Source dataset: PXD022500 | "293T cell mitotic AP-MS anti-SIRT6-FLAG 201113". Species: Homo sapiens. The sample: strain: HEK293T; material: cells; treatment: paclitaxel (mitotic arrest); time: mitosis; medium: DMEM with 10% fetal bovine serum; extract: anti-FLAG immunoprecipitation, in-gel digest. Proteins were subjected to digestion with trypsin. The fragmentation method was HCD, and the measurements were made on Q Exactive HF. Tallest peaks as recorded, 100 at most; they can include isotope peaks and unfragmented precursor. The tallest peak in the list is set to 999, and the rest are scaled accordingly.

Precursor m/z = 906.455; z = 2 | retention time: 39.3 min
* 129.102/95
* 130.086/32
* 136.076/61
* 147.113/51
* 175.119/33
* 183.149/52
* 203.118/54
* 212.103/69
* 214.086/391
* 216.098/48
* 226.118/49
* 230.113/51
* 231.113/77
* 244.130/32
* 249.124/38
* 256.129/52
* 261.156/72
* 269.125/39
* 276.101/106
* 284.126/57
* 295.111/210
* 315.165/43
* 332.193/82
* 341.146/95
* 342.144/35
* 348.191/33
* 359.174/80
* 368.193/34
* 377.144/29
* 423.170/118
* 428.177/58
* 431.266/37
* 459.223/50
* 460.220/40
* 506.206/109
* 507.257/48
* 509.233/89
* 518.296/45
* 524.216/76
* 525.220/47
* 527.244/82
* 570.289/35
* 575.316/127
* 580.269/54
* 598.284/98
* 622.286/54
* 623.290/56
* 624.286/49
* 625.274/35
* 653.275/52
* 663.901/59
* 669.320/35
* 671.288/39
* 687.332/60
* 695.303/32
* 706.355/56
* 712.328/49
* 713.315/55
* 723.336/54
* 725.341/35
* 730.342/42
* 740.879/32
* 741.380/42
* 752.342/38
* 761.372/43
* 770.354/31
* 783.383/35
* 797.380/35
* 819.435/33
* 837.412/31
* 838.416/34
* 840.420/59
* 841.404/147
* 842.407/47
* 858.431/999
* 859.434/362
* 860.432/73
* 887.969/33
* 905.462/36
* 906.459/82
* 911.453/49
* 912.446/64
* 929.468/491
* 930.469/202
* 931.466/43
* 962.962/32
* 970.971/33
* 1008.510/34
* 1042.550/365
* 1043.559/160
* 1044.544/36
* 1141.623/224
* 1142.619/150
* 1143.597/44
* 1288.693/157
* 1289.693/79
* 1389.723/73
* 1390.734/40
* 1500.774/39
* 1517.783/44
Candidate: FM(+15.99)QTFVLAPE(+57.02)GSVANK
Reliability: 90%
PTMs: oxidation on M2 and carbamidomethylation on E10
Intensity explained: 75%
Cleavages seen: 14 of 15
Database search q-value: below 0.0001
Source protein: Ras GTPase-activating protein-binding protein 1 (G3BP1, Q13283)
Protein positions: 108-123
Measured neutral mass: 1810.895 Da
Residues whose order the peaks leave open: F1-M2
Annotation:
129.10 y1-H2O
130.09 y1-NH3
147.11 y1
212.10 QT-H2O internal
230.11 QT internal
231.11 b2-CH4SO
244.13 y2-NH3
249.12 TF internal
256.13 PE(+57.02)-CO internal
261.16 y2
276.10 M(+15.99)Q internal
284.13 PE(+57.02) internal
295.11 b2
315.17 y3-NH3
332.19 y3
341.15 PE(+57.02)G internal
348.19 TFV internal
359.17 b3-CH4SO
423.17 b3
428.18 PE(+57.02)GS internal
431.27 y4
460.22 b4-CH4SO
506.21 b4-H2O
518.30 y5
524.22 b4
525.22 b4 isotope
527.24 PE(+57.02)GSV internal
575.32 y6
598.28 PE(+57.02)GSVA internal
653.28 b5-H2O
671.29 b5
706.36 b6-CH4SO
752.34 b6-H2O
761.37 y7
770.35 b6
819.44 b7-CH4SO
840.42 y8-H2O
841.40 y8-NH3
842.41 y8-NH3 isotope
858.43 y8
859.43 y8 isotope
860.43 y8 2nd isotope
906.46 precursor++
911.45 y9-H2O
912.45 y9-NH3
929.47 y9
930.47 y9 isotope
931.47 y9 2nd isotope
1042.55 y10
1043.56 y10 isotope
1141.62 y11
1142.62 y11 isotope
1288.69 y12
1289.69 y12 isotope
1389.72 y13
1390.73 y13 isotope
1500.77 y14-NH3
1517.78 y14